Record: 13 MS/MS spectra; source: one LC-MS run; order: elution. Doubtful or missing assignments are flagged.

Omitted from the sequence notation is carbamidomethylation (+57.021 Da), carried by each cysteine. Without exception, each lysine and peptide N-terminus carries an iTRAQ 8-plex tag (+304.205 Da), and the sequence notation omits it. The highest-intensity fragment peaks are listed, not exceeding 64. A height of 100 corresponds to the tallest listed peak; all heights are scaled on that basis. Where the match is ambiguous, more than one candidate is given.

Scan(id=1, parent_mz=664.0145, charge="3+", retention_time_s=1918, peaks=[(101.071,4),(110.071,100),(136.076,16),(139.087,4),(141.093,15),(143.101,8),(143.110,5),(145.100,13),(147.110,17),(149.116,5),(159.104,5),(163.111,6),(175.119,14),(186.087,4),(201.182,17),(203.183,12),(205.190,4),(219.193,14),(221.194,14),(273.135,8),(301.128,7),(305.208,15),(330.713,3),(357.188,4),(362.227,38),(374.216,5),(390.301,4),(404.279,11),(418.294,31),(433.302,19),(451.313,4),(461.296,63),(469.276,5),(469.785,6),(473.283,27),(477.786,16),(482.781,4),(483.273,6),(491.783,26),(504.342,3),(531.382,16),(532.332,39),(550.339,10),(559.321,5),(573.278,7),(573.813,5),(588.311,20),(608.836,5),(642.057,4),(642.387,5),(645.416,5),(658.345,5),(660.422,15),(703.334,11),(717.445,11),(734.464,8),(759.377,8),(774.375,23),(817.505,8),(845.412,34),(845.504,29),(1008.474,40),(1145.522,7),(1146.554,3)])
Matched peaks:
y1 +R 175.119
y3 +AQ 374.216
y4 +V 473.283
y5 +D 588.311
y6 +D 703.334
y7 +A 774.375
y8 +A 845.412
y9 +Y 1008.474
y10 +H 1145.522
y10++ 573.278
b1 +L 418.294
b2 +I 531.382
b3 +E 660.422
b4 +G 717.445
b5 +Q 845.504
b6++ +H 491.783
b8++ +YA 608.836
b11++ +ADD 759.377
y3-NH3 357.188
b6-H2O++ 482.781
b6-NH3++ 483.273
a1 390.301
a5 817.505
precursor-NH3+++ 658.345
internal-GQ 186.087
internal-HY-CO 273.135
internal-HY 301.128
Imm-Q 101.071
Imm-H 110.071
Imm-Y 136.076
First choice: LIEGQHYAADDVAQR
Certainty: 0.99
Runners-up: none found
Calculated monoisotopic mass: 1989.0223 Da; Precursor error: -0.3 ppm; Intensity explained: 55%; Protein match: Spectrin alpha chain (C7M84_018870, A0A3R7LUE4); Residues: 537-551; Residues the ladder does not order: A13-Q14

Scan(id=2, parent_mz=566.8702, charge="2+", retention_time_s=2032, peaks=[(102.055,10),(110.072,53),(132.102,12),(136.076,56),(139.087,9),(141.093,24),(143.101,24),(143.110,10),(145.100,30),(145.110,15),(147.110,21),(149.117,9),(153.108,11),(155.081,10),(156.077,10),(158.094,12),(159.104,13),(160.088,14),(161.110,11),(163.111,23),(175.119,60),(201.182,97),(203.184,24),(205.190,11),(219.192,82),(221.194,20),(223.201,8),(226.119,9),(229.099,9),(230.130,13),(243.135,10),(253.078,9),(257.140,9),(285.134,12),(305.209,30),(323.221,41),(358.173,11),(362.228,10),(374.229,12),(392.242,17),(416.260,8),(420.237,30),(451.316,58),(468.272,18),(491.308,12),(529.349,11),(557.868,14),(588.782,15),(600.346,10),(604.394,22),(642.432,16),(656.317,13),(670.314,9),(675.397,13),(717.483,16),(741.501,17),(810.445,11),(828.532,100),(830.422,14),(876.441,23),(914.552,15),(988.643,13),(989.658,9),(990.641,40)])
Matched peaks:
y1 +R 175.119
y4 +VAA 416.260
y5 +I 529.349
y6 +I 642.432
y7 +V 741.501
b1 +S 392.242
b2 +V 491.308
b3 +I 604.394
b4 +I 717.483
y1-NH3 158.094
precursor-H2O++ 557.868
First choice: SVIIVAAR
Certainty: 0.90
Runners-up: none found
Calculated monoisotopic mass: 1131.7282 Da; Precursor error: -2.1 ppm; Intensity explained: 15%; Protein match: Nicastrin (C7M84_005693, A0A423TH14); Residues: 269-276; Residues the ladder does not order: V5-A7

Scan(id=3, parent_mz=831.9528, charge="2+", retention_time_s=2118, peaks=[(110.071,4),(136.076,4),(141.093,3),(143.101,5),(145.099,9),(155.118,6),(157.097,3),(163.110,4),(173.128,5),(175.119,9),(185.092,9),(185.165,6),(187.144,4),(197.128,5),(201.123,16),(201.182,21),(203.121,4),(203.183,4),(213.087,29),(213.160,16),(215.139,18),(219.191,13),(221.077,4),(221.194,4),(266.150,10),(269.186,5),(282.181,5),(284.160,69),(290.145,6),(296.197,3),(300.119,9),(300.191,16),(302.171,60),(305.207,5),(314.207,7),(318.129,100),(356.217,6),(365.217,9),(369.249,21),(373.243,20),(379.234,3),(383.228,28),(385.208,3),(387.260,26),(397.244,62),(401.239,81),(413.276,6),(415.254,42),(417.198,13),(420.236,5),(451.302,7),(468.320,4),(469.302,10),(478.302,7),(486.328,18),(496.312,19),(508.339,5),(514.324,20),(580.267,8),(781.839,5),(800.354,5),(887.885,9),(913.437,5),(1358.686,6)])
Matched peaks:
y2 +GK 508.339
b2 +CD 580.267
b4 +GY 800.354
b5 +L 913.437
Imm-Y 136.076
First choice: CDGYLLEGK
Certainty: 0.90
Runners-up: none found
Calculated monoisotopic mass: 1661.8908 Da; Precursor error: +0.1 ppm; Intensity explained: 3%; Protein match: 40S ribosomal protein S8 (C7M84_021832, A0A3R7Q994); Residues: 185-193; Residues the ladder does not order: C1-D2, G3-Y4, L6-E7, G8-K9

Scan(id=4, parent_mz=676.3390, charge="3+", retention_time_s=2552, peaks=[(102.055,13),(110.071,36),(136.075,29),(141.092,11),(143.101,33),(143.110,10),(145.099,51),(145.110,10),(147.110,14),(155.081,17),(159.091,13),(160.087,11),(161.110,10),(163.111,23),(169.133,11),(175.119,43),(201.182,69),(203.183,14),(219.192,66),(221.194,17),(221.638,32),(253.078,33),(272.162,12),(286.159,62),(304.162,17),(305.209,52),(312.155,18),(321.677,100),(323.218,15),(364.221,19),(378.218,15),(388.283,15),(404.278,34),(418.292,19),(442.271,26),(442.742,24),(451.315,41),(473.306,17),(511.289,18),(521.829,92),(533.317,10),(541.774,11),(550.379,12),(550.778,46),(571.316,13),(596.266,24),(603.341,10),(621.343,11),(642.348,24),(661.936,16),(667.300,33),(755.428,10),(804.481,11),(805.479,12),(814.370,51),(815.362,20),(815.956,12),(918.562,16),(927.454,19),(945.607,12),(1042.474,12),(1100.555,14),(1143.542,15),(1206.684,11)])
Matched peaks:
y1 +R 175.119
y2 +E 304.162
y4 +YE 596.266
y5 +A 667.300
y6 +F 814.370
y7 +I 927.454
y8 +D 1042.474
y9 +T 1143.542
b1 +H 442.271
b1++ 221.638
b2 +E 571.316
b2++ 286.159
b3 +A 642.348
b3++ 321.677
b4 +I 755.428
b4++ 378.218
b5++ +E 442.742
b7 +TD 1100.555
b7++ 550.778
b7-H2O++ 541.774
Imm-E 102.055
Imm-H 110.071
Imm-Y 136.075
cleaved tag 305.209
First choice: HEAIETDIFAYEER
Certainty: 0.99
Runners-up: none found
Calculated monoisotopic mass: 2025.9950 Da; Precursor error: +0.1 ppm; Intensity explained: 45%; Protein match: Spectrin beta chain (C7M84_024728, A0A423U089); Residues: 457-470; Residues the ladder does not order: Y11-E12

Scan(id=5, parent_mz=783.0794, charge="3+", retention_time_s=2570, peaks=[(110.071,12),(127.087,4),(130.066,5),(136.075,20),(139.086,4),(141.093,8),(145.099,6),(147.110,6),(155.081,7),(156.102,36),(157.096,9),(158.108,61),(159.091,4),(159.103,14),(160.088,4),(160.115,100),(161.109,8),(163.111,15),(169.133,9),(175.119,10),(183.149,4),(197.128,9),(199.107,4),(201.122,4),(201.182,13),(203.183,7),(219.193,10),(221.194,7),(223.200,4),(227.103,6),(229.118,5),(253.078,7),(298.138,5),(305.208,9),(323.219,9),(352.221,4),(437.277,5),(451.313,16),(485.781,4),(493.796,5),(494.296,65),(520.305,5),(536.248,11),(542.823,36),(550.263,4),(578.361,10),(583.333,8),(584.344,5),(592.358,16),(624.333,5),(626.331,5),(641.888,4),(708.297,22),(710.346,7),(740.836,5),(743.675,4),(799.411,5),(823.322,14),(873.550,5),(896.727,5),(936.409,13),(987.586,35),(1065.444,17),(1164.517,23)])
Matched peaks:
y1 +R 175.119
y4 +EMT 536.248
y6 +GD 708.297
y7 +D 823.322
y8 +L 936.409
y9 +E 1065.444
y10 +V 1164.517
b3++ +RIE 352.221
b5 +VA 873.550
b5++ 437.277
b6 +N 987.586
b6++ 494.296
b7++ +P 542.823
b8++ +V 592.358
b9++ +V 641.888
b6-NH3++ 485.781
First choice: RIEVANPVVELDGDEMTR
Certainty: 0.99
Runners-up: none found
Calculated monoisotopic mass: 2346.2156 Da; Precursor error: +0.3 ppm; Intensity explained: 35%; Protein match: Isocitrate dehydrogenase [NADP] (C7M84_023456, A0A3R7SZS6); Residues: 38-55; Residues the ladder does not order: R1-E3, V4-A5, G13-D14, E15-T17

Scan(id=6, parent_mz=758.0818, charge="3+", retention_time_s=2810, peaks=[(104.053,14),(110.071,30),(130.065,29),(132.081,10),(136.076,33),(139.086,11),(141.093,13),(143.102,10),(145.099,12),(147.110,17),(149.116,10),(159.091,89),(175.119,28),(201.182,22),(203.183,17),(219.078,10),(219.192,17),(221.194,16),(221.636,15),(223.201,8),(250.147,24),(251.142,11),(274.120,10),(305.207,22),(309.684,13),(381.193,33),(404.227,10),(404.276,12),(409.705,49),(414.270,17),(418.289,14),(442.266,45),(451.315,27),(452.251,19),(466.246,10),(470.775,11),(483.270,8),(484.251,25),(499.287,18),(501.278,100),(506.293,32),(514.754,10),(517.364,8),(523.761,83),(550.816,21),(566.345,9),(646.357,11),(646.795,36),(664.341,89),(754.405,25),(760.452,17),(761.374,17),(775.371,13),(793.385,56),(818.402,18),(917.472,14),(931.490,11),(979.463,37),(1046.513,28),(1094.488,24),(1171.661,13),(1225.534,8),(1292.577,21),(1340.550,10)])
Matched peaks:
y1 +K 451.315
y2 +D 566.345
y4 +GM 754.405
y5 +Y 917.472
b1 +V 404.276
b2 +I 517.364
b4 +NE 760.452
b9 1171.661
Imm-M 104.053
Imm-Y 136.076
First choice: VINEPTAAALAYGMDK
Certainty: 0.90
Runners-up: none found
Calculated monoisotopic mass: 2271.2394 Da; Precursor error: -7.0 ppm; Intensity explained: 11%; Residues the ladder does not order: N3-E4, P5-A9, L10-A11, G13-M14
Probably mixed in: HGFDGLDMDWEYPTQR/3 at m/z 757.68, with y1 175.119, y3 404.227, y4 501.278, b3 646.357, y5 664.341, y6 793.385, b6 931.490, y7 979.463, b7 1046.513, y8 1094.488, y9 1225.534, y10 1340.550

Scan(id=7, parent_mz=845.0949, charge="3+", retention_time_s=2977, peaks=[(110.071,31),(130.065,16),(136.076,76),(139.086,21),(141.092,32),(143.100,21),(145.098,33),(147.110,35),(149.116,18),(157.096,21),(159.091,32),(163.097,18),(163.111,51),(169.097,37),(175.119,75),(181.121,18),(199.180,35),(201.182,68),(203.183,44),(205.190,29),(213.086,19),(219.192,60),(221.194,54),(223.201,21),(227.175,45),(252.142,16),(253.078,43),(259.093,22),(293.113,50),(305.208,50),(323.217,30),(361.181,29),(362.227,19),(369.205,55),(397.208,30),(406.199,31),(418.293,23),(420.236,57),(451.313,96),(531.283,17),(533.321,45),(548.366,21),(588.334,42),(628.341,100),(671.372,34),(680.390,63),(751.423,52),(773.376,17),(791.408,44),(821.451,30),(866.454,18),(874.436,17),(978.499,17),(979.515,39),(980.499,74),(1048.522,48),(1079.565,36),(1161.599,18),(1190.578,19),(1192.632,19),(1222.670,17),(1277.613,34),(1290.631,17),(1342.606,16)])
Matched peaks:
y1 +R 175.119
y3 +AD 361.181
y5 +GI 531.283
y6 +P 628.341
y7 +Y 791.408
b1 +D 420.236
b2 +L 533.321
b3 +F 680.390
b4 +A 751.423
b6 +NN 979.515
y8-CH4SO 874.436
y12-CH4SO 1190.578
y13-CH4SO 1277.613
y20-NH3++ 1048.522
Imm-Y 136.076
First choice: DLFANNVLSGGTTM(+15.99)YPGIADR selected as M+1
Certainty: 0.65
Runners-up: DLFANIVMSGGTTMYPGIADR (confidence 0.20)
More than one peptide fits the precursor and some of the fragments.

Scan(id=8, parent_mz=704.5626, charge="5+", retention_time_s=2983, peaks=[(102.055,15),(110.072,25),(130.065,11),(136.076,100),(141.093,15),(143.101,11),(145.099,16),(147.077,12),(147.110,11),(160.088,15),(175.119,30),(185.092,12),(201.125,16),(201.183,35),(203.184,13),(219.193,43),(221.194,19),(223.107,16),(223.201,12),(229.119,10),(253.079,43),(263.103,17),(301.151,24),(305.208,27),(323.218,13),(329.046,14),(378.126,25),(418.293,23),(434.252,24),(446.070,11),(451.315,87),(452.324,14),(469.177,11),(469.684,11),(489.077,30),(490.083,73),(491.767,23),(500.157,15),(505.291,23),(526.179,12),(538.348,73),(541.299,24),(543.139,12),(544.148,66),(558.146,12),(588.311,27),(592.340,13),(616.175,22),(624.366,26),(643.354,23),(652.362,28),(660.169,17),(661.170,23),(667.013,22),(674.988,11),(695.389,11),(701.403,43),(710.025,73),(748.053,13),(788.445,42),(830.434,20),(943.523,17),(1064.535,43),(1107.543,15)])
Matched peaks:
y1 +K 451.315
y2 +S 538.348
y3 +Y 701.403
y4 +S 788.445
b3 +NSH 643.354
b6++ +PIE 491.767
b7++ +V 541.299
b16+++ 667.013
b17++ +E 1064.535
b17+++ 710.025
internal-FDD 378.126
Imm-E 102.055
Imm-H 110.072
Imm-Y 136.076
First choice: NSHPIEVPVGHPSEVDEIFDDISYSK
Certainty: 0.90
Runners-up: none found
Calculated monoisotopic mass: 3517.7827 Da; Precursor error: -1.7 ppm; Intensity explained: 38%; Protein match: Aminopeptidase (C7M84_007121, A0A3R7P3F9); Residues: 371-396; Residues the ladder does not order: N1-H3, P4-E6, P8-D16, I18-I22

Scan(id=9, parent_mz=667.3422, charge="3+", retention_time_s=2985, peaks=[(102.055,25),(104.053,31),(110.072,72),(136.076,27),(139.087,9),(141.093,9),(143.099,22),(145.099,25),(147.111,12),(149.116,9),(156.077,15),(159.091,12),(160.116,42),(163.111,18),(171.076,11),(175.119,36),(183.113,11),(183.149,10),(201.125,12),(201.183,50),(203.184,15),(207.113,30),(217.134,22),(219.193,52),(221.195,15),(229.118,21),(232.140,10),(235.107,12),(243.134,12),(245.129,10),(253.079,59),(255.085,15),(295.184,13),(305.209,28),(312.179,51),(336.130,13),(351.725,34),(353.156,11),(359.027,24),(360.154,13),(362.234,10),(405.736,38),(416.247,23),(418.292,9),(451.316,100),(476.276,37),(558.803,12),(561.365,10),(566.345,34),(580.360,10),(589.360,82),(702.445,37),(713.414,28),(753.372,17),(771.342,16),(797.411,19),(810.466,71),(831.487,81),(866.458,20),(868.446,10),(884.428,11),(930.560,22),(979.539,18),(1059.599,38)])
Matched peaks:
y1 +R 175.119
y2 +H 312.179
y7 771.342
y8 +L 884.428
b1 +G 362.234
b4 +FDE 753.372
b5 +L 866.458
b6 +L 979.539
b7++ +H 558.803
Imm-E 102.055
Imm-H 110.072
First choice: GFDELLHLASEGDHR
Certainty: 0.99
Runners-up: none found
Calculated monoisotopic mass: 1999.0066 Da; Precursor error: -0.9 ppm; Intensity explained: 17%; Protein match: 4'-phosphopantetheine phosphatase (C7M84_001042, A0A3R7N8N2); Residues: 224-238; Residues the ladder does not order: F2-E4, A9-D13

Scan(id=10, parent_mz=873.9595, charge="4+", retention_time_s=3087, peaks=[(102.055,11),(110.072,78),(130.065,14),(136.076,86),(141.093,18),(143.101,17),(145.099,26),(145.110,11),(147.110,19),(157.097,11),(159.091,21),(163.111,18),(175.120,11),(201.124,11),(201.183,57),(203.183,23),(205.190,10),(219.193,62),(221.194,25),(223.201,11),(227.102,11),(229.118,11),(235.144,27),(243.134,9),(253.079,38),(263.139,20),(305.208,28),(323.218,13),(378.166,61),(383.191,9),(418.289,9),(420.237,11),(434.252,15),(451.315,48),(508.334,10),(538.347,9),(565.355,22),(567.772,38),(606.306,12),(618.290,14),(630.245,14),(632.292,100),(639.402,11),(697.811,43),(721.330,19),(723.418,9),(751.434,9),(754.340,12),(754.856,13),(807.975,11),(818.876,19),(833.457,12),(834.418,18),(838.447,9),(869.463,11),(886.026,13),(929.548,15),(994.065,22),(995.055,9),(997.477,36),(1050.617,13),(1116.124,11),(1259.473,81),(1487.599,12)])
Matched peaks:
y1 +K 451.315
y2 +S 538.347
y3 +T 639.402
y5 +DD 869.463
y8++ +SLK 751.434
y9++ +I 807.975
y11++ +GV 886.026
y12++ +S 929.548
y13++ +E 994.065
y14++ +I 1050.617
y15++ +M 1116.124
b1 +E 434.252
Imm-E 102.055
Imm-H 110.072
Imm-Y 136.076
First choice: EGNDLYHEMIESGVISLKDDTSK
Certainty: 0.98
Runners-up: none found
Calculated monoisotopic mass: 3491.8222 Da; Precursor error: -3.8 ppm; Intensity explained: 25%; Residues the ladder does not order: G2-E8, G13-V14, S16-K18

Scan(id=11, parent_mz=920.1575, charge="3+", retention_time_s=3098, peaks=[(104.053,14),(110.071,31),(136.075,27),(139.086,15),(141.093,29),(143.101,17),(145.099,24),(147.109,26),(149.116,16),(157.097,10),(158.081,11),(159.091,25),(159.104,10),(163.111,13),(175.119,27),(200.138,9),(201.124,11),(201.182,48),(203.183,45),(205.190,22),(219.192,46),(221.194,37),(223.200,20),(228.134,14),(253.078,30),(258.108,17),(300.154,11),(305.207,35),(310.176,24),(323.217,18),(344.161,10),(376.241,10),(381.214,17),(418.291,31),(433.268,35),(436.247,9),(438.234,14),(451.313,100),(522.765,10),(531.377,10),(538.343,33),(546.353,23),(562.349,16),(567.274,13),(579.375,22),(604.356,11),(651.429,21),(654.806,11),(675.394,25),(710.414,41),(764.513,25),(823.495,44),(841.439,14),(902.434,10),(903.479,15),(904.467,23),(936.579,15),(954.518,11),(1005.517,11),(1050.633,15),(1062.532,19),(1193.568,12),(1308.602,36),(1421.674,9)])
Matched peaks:
y1 +K 451.313
y2 +Q 579.375
y3 +M 710.414
y4 +L 823.495
y5 +I 936.579
y6 +N 1050.633
b1 +Q 433.268
b2 +I 546.353
b3 +E 675.394
b6 +GGD 904.467
b7 +T 1005.517
b8 +G 1062.532
b9 +M 1193.568
b10 +D 1308.602
b11 +L 1421.674
y2-NH3 562.349
internal-IEG 300.154
Imm-M 104.053
First choice: QIEGGDTGMDLTSVNILMQK
Certainty: 0.99
Runners-up: none found
Calculated monoisotopic mass: 2757.4502 Da; Precursor error: +0.2 ppm; Intensity explained: 34%; Protein match: Spectrin beta chain (C7M84_024728, A0A423U089); Residues: 1401-1420; Residues the ladder does not order: G4-D6, T12-V14

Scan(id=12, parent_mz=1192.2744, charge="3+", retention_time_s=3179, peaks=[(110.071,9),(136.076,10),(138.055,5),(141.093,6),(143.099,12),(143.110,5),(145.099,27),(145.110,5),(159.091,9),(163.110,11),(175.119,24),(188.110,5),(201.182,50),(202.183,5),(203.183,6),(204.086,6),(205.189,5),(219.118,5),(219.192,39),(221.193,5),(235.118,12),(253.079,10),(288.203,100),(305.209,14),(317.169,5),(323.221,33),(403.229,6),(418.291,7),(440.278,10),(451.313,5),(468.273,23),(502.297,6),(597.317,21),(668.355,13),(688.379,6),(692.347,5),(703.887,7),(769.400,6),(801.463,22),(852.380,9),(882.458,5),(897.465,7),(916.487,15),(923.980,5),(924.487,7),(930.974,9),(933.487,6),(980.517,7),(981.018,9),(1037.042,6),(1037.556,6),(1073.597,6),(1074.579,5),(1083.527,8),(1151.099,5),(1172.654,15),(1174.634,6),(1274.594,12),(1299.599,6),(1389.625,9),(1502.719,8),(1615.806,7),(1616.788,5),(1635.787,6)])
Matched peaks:
y1 +R 175.119
y2 +L 288.203
y3 +D 403.229
y4 +V 502.297
y5 +W 688.379
y6 +L 801.463
y7 +D 916.487
y10 +END 1274.594
y11 +D 1389.625
y12 +L 1502.719
y13 +L 1615.806
b1 +Y 468.273
b2 +E 597.317
b3 +A 668.355
b4 +T 769.400
b5 +Q 897.465
b7 +GE 1083.527
b9 +SE 1299.599
b11++ +KE 930.974
b12++ +V 980.517
b13++ +L 1037.042
b15++ +LD 1151.099
b23-NH3++ 1635.787
a1 440.278
Imm-Y 136.076
Imm-W 159.091
b12++ 13C 981.018
First choice: YEATQGESEKEVLLDENDDLWVDLR
Certainty: 0.99
Runners-up: none found
Calculated monoisotopic mass: 3573.7936 Da; Precursor error: +2.2 ppm; Intensity explained: 49%; Protein match: Syntaxin-binding protein 1 (C7M84_015566, A0A3R7MTA5); Residues: 229-253; Residues the ladder does not order: G6-E7, S8-E9, K10-E11, E16-D18

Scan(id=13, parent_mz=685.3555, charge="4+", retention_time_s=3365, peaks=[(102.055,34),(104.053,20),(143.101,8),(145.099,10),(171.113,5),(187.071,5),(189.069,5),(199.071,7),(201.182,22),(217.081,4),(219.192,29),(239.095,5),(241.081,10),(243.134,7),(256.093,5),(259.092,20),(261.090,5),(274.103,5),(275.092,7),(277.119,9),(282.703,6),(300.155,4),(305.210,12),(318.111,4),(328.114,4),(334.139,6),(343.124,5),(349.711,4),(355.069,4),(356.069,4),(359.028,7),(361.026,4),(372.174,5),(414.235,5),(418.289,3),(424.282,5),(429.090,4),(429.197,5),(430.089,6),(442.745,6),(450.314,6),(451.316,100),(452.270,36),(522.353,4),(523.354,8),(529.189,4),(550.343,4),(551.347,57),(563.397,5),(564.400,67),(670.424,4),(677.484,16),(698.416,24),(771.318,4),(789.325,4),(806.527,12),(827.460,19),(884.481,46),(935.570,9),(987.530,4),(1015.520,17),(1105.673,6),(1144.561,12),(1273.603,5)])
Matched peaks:
y1 +K 451.316
y2 +L 564.400
y2++ 282.703
y3 +L 677.484
y4 +E 806.527
y5 +E 935.570
y7 +GL 1105.673
b2 +FV 551.347
b3 +F 698.416
b4 +E 827.460
b5 +G 884.481
b6 +M 1015.520
b7 +E 1144.561
b8 +E 1273.603
a1 424.282
a2 523.354
a3 670.424
a6 987.530
internal-GL 171.113
internal-EG 187.071
internal-GM 189.069
internal-ES-H2O 199.071
internal-ES 217.081
internal-EE-H2O 241.081
internal-LE 243.134
internal-ESG-H2O 256.093
internal-EE 259.092
internal-ME 261.090
internal-ESG 274.103
internal-FE 277.119
internal-EGL 300.155
internal-EGM 318.111
internal-FEG 334.139
internal-LEE 372.174
internal-EGLE 429.197
Imm-E 102.055
Imm-M 104.053
cleaved tag 305.210
First choice: FVFEGMEESGSEGLEELLK
Certainty: 0.99
Runners-up: none found
Calculated monoisotopic mass: 2737.3982 Da; Precursor error: -1.9 ppm; Intensity explained: 74%; Residues the ladder does not order: F1-V2, S9-E12, G13-L14

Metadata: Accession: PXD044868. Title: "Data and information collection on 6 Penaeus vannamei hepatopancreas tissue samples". The biological source of the sample is Penaeus vannamei. The enzyme used for digestion was trypsin. The data come from Q Exactive HF.